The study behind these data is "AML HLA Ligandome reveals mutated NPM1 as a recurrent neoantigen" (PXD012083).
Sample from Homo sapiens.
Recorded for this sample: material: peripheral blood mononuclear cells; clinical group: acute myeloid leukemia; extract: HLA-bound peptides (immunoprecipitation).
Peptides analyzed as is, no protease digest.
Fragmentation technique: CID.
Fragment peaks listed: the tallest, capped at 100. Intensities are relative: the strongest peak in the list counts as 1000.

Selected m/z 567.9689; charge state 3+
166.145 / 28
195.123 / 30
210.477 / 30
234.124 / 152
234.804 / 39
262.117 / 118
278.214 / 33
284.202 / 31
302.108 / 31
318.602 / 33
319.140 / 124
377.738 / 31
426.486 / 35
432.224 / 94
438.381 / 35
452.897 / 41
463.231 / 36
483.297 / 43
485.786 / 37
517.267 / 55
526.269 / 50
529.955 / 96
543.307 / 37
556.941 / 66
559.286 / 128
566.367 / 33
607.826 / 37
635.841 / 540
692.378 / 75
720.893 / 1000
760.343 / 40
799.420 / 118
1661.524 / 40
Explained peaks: {"485.786": "y8++", "543.307": "y9++", "635.841": "y11++", "692.378": "y12++", "720.893": "y13++", "529.955": "y14+++", "262.117": "b2", "319.140": "b3", "432.224": "b4", "234.124": "a2"}
Likeliest peptide: NFGIGQDIQPKRDLT (confidence 0.90)
Formula: C74H120N22O24; Monoisotopic mass: 1700.8846 Da; Precursor mass error: +0.2 ppm; Bonds covered: 6 of 14; Order not shown by the fragments: G5-Q6, I8-T15